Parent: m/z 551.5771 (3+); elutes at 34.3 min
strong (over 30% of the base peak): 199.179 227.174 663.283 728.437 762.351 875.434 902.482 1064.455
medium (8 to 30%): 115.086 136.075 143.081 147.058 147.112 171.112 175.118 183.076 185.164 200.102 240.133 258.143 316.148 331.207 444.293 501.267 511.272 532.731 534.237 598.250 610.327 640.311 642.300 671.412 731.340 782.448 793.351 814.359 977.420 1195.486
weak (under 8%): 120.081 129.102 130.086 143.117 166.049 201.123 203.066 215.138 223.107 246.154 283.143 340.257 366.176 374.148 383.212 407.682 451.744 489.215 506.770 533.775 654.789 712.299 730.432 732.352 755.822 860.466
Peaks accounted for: a2 = 115.086 | Y immonium = 136.075 | b2 = 143.081 | y1 = 175.118 | y2 = 246.154 | internal-SDL = 316.148 | y3 = 383.212 | y6^2 = 407.682 | y7^2 = 489.215 | y4 = 511.272 | y8^2 = 532.731 | y9^2 = 598.250 | y5 = 640.311 | y10^2 = 654.789 | y11^2 = 712.299 | y12^2 = 755.822 | y6 = 814.359 | y7 = 977.420 | y8 = 1064.455 | y9 = 1195.486
Interpretation: AASDLMSYC[+71.0371]EQHAR
Estimated probability: 99%
Next best: nothing close
Modifications: propionamide on C9
Calculated monoisotopic mass: 1651.7083 Da
Precursor mass error: +0.7 ppm
Explained intensity: 27%
Bonds covered: 12 of 13
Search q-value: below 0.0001
Protein: Guanine nucleotide-binding protein G(I)/G(S)/G(O) subunit gamma-7 (GNG7, O60262)
Position in protein: 31-44
Observed mass: 1651.709 Da
Probably co-isolated: AQC[+71.0371]GGGLLGVR (2+), giving b2 = 200.102 | y3 = 331.207 | b3 = 374.148 | y4 = 444.293 | y7 = 671.412 | y8 = 728.437 | y9 = 902.482

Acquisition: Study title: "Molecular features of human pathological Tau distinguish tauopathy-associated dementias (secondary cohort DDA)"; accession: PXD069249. The sample was sourced from Homo sapiens. Sample details: material: brain tissue, Brodmann area 39; extract: sarkosyl-insoluble fraction; clinical group: Pick's disease. Protein digestion was performed with trypsin. Measured on Q Exactive HF (HCD).